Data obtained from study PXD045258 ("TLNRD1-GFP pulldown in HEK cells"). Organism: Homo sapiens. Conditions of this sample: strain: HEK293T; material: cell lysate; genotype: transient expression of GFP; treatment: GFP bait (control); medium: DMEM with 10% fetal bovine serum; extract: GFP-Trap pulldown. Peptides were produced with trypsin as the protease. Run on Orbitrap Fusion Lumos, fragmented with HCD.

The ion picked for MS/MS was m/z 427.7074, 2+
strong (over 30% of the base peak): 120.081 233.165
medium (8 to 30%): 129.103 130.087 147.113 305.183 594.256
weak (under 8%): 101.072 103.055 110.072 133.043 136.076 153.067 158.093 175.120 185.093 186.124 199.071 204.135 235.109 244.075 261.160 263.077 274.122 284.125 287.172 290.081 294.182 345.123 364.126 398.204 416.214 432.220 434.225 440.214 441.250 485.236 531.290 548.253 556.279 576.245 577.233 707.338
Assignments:
- 120.08: imm(F)
- 233.17: a(2)
- 594.26: y(5)
- 129.10: y(1)-H2O
- 147.11: y(1)
- 305.18: y(3)
- 130.09: y(1)-NH3
- 707.34: y(6)
- 204.14: y(2)
- 133.04: imm(C(cam))
- 416.21: y(4)-H2O
- 261.16: b(2)
- 577.23: y(5)-NH3
- 287.17: y(3)-H2O
- 274.12: int. IC[Carbamidomethyl]
- 186.12: y(2)-H2O
- 290.08: int. C[Carbamidomethyl]T[Formyl]
- 576.25: y(5)-H2O
- 434.23: y(4)
Match: FIC[Carbamidomethyl]T[Formyl]TGK (0.90)
Mods: carbamidomethylation on C3 and formylation on T4
Formula: C37H59N9O12S
Monoisotopic mass: 853.4004 Da
Precursor error: -0.2 ppm
Bond coverage: 6 of 6
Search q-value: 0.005
Taxon: Aequorea victoria
Measured neutral mass: 853.400 Da
Residues the ladder does not order: none